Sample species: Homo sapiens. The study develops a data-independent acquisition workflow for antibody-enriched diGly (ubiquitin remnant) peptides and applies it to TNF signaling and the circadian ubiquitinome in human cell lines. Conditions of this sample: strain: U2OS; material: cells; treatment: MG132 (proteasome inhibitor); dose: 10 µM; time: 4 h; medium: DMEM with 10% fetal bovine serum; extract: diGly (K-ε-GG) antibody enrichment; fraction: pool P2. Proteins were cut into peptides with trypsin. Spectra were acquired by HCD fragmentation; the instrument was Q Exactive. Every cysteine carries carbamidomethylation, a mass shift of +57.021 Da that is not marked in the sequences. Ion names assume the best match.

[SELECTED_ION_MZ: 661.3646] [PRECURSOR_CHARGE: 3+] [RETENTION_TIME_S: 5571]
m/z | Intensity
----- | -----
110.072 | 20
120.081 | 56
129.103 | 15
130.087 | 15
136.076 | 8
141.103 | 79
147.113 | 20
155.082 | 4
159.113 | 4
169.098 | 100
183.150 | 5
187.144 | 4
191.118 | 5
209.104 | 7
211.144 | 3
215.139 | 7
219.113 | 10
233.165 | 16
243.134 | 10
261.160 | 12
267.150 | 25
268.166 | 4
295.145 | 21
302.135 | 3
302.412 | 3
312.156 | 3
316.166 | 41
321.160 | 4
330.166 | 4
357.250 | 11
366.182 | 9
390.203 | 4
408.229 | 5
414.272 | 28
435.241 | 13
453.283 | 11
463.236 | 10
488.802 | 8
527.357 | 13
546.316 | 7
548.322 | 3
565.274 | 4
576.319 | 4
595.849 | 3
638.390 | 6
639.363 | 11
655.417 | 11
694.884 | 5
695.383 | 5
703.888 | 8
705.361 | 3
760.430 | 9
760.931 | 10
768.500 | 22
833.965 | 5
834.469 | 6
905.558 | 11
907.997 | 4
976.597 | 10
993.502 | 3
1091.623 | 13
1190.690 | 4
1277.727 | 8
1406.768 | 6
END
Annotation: [(110.072, "immonium H"), (120.081, "immonium F"), (129.103, "y1-H2O"), (130.087, "y1-NH3"), (141.103, "a2"), (147.113, "y1"), (155.082, "GP internal"), (169.098, "b2"), (183.150, "PL-CO internal"), (191.118, "AF-CO internal"), (209.104, "AH internal"), (211.144, "PL internal"), (215.139, "LE-CO internal"), (219.113, "AF internal"), (233.165, "FL-CO internal"), (243.134, "LE internal"), (261.160, "FL internal"), (267.150, "FF-CO internal"), (268.166, "IGP internal"), (295.145, "FF internal"), (302.135, "SVD internal"), (312.156, "LES-H2O internal"), (316.166, "b3"), (330.166, "LES internal"), (357.250, "y3"), (366.182, "AFF internal"), (390.203, "FLE internal"), (408.229, "FFL internal"), (414.272, "y4"), (435.241, "a4"), (453.283, "y8++"), (463.236, "b4"), (488.802, "y9++"), (527.357, "y5"), (546.316, "y10++"), (548.322, "a5"), (576.319, "b5"), (595.849, "y11++"), (638.390, "y6-NH3"), (639.363, "y12++"), (655.417, "y6"), (694.884, "y13-H2O++"), (695.383, "y13-H2O++ iso1"), (703.888, "y13++"), (705.361, "b6"), (760.430, "y14++"), (760.931, "y14++ iso1"), (768.500, "y7"), (833.965, "y15++"), (834.469, "y15++ iso1"), (905.558, "y8"), (976.597, "y9"), (1091.623, "y10"), (1190.690, "y11"), (1277.727, "y12"), (1406.768, "y13")]
Matches:
1. PAFFLESVDAHLQIGPLK (confidence 99%)
Theoretical neutral mass: 1981.0673 Da | Precursor mass error: +2.4 ppm | Bonds covered: 15 of 17 | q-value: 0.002 | From protein: E3 ubiquitin-protein ligase TRIM47 (TRIM47, Q96LD4) | Location: 611-628 | Species: Homo sapiens